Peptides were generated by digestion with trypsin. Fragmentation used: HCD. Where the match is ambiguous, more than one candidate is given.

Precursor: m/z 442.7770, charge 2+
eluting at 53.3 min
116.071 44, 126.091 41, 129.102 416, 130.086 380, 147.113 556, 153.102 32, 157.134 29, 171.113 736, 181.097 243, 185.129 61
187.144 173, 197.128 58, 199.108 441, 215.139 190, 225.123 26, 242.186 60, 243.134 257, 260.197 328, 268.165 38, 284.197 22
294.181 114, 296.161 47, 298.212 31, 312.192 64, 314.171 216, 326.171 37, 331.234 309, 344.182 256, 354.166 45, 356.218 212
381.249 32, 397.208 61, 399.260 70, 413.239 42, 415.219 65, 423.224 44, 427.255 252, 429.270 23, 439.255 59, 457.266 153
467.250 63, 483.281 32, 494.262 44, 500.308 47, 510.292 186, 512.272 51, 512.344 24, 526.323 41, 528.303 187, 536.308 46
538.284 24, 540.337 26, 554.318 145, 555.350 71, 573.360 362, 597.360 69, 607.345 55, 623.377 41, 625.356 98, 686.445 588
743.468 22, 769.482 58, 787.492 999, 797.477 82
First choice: PTIELALK
Certainty: high
Other candidates: none
Elemental formula: C41H73N9O12; Precursor mass error: +1.8 ppm; Bonds covered: 6 of 7; Neutral mass: 883.539 Da; Order taken from the database: E4-L5
Annotated peaks: 787.492 is y7; 171.113 is a2; 686.445 is y6; 147.113 is y1; 199.108 is b2; 129.102 is y1-18; 130.086 is y1-17; 573.360 is y5; 260.197 is y2; 331.234 is y3; 243.134 is internal IE; 344.182 is internal TIE; 427.255 is internal IELA; 181.097 is b2-18; 314.171 is internal ELA; 356.218 is internal IEL; 215.139 is internal TI; 187.144 is internal TI-28; 457.266 is internal TIEL; 554.318 is b5; 294.181 is b3-18; 625.356 is b6; 555.350 is y5-18; 597.360 is a6; 312.192 is b3; 185.129 is internal LA; 242.186 is y2-18; 197.128 is internal TI-18; 769.482 is y7-18; 607.345 is b6-18; 296.161 is internal ELA-18; 536.308 is b5-18; 423.224 is b4-18; 526.323 is a5; 326.171 is internal TIE-18; 298.212 is internal LAL; 157.134 is internal LA-28; 225.123 is internal IE-18; 284.197 is a3